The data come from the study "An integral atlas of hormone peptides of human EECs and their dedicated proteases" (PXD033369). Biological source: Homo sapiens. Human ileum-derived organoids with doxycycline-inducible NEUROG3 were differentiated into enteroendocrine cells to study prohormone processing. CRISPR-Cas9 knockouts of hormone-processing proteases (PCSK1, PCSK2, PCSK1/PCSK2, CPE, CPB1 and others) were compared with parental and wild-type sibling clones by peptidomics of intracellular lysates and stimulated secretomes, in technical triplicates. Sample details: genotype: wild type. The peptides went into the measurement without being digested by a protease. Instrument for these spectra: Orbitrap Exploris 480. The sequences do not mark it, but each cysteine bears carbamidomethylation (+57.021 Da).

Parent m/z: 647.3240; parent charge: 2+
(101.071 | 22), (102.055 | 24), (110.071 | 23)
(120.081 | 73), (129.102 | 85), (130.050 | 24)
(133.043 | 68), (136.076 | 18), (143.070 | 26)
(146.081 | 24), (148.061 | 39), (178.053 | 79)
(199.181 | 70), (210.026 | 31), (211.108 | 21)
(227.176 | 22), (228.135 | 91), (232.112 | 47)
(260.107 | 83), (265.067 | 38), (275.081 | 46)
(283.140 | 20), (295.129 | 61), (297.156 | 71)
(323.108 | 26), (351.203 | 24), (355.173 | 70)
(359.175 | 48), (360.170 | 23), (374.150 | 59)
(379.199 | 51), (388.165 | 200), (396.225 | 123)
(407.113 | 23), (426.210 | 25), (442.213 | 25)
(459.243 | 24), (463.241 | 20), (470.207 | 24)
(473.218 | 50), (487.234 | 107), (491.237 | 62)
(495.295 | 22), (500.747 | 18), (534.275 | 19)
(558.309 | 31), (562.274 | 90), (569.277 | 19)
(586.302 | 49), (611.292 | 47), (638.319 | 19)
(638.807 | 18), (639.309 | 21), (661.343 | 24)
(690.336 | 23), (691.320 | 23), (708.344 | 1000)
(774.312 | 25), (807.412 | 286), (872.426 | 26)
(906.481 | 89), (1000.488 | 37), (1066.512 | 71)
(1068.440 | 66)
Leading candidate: LNCVVPGQAHAQ
How sure: near certain
Modified residues: only the fixed ones | Molecular formula: C54H88N18O17S | Theoretical neutral mass: 1292.6296 Da | Error: +3.0 ppm | Matched intensity: 71% | Bonds covered: 7 of 11 | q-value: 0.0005 | Organism: Homo sapiens | Residues the ladder does not order: L1-N2, G7-Q8, H10-Q12
Fragment ions: 101.071 immonium Q, 110.071 immonium H, 130.050 y1-NH3, 133.043 immonium C(cam), 211.108 b2-NH3, 228.135 b2, 232.112 int(CV-CO), 260.107 int(CV), 275.081 int(NC), 283.140 int(PGQ), 355.173 y3, 359.175 int(CVV), 360.170 a3, 374.150 int(NCV), 388.165 b3, 426.210 y4, 459.243 a4, 470.207 b4-NH3, 473.218 int(NCVV), 487.234 b4, 491.237 int(PGQAH), 558.309 a5, 562.274 int(PGQAHA), 569.277 b5-NH3, 586.302 b5, 611.292 y6, 638.319 p-H2O 2+, 638.807 p-NH3 2+, 639.309 p-NH3 2+ isotope, 691.320 y7-NH3, 708.344 y7, 807.412 y8, 906.481 y9, 1066.512 y10